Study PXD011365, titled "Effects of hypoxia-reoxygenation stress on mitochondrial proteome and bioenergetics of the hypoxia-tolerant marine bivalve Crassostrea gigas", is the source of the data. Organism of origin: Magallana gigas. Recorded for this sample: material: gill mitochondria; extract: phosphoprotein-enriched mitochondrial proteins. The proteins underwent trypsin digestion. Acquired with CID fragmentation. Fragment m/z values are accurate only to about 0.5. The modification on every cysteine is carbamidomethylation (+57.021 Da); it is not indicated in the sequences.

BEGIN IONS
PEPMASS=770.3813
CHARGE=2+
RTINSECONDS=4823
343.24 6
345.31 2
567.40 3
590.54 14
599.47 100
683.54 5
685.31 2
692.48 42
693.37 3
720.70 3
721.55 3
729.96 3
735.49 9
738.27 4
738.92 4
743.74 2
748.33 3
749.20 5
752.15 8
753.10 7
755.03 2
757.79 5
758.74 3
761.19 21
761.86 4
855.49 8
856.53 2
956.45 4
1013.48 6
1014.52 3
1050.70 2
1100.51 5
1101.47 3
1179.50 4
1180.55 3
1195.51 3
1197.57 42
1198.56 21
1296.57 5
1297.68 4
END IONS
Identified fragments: 343.24: b3, 345.31: y3, 590.54: y11-H2O(2+), 599.47: y11(2+), 685.31: b7, 692.48: y6 or y12(2+), 761.19: parent-H2O(2+), 855.49: y7, 856.53: y7 isotope, 956.45: y8, 1013.48: y9, 1014.52: y9 isotope, 1100.51: y10, 1101.47: y10 isotope, 1179.50: y11-H2O, 1195.51: b11, 1197.57: y11, 1198.56: y11 isotope, 1296.57: b12, 1297.68: b12 isotope
Best match: VGWPSGTYSM(ox)ITPK (prob. 0.99)
PTMs: oxidation on M10
Formula: C70H106N16O21S
Mass error: +2.7 ppm
Termini: one end was not made by the enzyme
Residues whose order the peaks leave open: V1-W3, Y8-I11, P13-K14